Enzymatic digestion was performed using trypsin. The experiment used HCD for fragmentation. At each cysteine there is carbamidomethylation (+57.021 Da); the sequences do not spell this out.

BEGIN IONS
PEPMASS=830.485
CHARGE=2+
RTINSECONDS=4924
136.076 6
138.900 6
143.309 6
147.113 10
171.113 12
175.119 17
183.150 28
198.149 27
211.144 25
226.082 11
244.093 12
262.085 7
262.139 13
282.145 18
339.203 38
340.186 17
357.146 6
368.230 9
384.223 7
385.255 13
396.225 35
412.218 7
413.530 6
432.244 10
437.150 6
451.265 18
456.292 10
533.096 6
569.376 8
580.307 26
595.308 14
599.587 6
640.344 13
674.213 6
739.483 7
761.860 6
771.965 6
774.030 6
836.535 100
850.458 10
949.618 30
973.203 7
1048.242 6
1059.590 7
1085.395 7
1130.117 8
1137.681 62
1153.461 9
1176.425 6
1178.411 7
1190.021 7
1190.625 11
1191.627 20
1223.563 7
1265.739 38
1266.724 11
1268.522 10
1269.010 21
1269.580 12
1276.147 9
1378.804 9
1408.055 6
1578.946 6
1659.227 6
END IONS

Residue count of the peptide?
16 residues long.

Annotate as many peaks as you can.
175.119: y1 +R
385.255: y3 +PL
456.292: y4 +A
569.376: y5 +L
739.483: y7 +GL
836.535: y8 +P
949.618: y9 +L
1137.681: y11 +GM
1265.739: y12 +Q
282.145: b3 +[Acetyl]-AAP
580.307: b6 +LQG
368.230: y3-NH3
339.203: int PLQ
396.225: int PLQG
640.344: int PLQGML

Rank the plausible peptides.
[Acetyl]-AAPLQGMLPGLLAPLR
Match probability: 99%

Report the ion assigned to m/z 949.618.
m/z 949.618: y9, the last 9 residues (LPGLLAPLR), charge 1+.

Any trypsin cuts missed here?
No site was missed.

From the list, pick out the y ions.
y1, y3, y4, y5, y7, y8, y9, y11 and y12.

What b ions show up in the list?
b3 and b6.